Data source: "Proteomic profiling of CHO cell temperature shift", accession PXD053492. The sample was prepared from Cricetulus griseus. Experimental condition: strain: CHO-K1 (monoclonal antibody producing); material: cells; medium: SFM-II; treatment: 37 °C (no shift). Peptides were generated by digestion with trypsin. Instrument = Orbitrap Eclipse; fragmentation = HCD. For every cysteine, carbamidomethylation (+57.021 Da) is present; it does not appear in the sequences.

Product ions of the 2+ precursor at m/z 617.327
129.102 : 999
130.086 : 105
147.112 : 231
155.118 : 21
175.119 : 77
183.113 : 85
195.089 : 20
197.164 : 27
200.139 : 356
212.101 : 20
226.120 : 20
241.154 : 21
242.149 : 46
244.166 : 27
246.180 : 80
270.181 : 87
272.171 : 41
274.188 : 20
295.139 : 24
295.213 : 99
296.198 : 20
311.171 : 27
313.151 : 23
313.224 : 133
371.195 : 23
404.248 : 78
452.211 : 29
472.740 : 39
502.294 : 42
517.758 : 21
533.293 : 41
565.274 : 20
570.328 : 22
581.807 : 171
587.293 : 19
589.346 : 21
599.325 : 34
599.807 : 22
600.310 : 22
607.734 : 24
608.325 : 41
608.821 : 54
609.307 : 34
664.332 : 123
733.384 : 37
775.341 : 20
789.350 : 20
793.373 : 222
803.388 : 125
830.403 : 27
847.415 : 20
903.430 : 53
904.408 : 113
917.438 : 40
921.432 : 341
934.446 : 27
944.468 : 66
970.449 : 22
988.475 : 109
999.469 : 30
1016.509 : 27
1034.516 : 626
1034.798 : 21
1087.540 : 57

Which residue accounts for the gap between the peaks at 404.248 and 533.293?
The gap amounts to 129.045; the matching residue is glutamate (E) at residue mass 129.043.

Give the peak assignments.
147.112 y1 +K | 246.180 y2 +V | 404.248 y4 +SA | 533.293 y5 +E | 664.332 y6 +M | 793.373 y7 +E | 921.432 y8 +Q | 1034.516 y9 +L | 517.758 y9++ | 581.807 y10++ +K | 200.139 b2 +AK | 313.224 b3 +L | 570.328 b5 +QE | 830.403 b7 +ME | 917.438 b8 +S | 988.475 b9 +A | 1087.540 b10 +V | 129.102 y1-H2O | 130.086 y1-NH3 | 903.430 y8-H2O | 904.408 y8-NH3 | 452.211 y8-H2O++ | 1016.509 y9-H2O | 183.113 b2-NH3 | 295.213 b3-H2O | 296.198 b3-NH3 | 608.325 precursor-H2O++ | 608.821 precursor-NH3++ | 242.149 internal-LQ

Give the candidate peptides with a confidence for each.
AKLQEMESAVK (secure)